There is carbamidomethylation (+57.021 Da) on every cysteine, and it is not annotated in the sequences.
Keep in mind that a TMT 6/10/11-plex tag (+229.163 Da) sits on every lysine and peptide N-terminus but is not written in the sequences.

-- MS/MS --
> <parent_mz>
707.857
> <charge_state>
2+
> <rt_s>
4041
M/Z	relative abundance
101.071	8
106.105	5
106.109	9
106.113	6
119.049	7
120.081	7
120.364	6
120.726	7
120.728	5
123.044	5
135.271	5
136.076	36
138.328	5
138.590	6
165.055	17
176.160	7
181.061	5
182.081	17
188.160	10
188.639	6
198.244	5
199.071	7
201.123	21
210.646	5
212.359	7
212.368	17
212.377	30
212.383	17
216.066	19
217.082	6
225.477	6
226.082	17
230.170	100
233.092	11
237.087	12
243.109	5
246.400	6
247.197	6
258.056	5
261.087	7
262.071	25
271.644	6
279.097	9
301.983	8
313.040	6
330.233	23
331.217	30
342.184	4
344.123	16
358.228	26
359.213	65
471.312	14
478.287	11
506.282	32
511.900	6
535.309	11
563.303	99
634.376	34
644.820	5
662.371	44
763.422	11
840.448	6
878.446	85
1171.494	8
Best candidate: EFGVTDIQNY (99%)
PTMs: only the fixed ones
Monoisotopic mass: 1413.6979 Da
Intensity explained: 59%
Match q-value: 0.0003
Cleavage: one end was not made by the enzyme
Order taken from the database: I7-N9
Annotation: y1 at 182.081, b1 at 359.213, b2 at 506.282, b3 at 563.303, b4 at 662.371, b5 at 763.422, b6 at 878.446, y2-NH3 at 279.097, a1 at 331.217, a2 at 478.287, a3 at 535.309, a4 at 634.376, int TD-H2O at 199.071, int VT at 201.123, int TD at 217.082, int QN at 243.109, Imm-Q at 101.071, Imm-F at 120.081, Imm-Y at 136.076, intact tag at 230.170

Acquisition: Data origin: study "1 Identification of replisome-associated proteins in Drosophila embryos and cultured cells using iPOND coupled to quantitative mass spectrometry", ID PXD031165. In terms of species, the sample is from Drosophila melanogaster. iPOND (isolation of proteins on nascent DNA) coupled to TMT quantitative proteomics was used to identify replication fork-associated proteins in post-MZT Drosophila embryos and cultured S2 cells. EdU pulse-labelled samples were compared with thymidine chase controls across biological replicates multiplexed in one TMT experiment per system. Recorded for this sample: material: whole embryos; time: 3-5 h after egg laying (post-MZT); extract: iPOND streptavidin pull-down of EdU-labelled nascent chromatin; multiplexed conditions: EdU pulse and thymidine chase replicates. Enzymatic digestion was performed using trypsin. Fragmentation: HCD.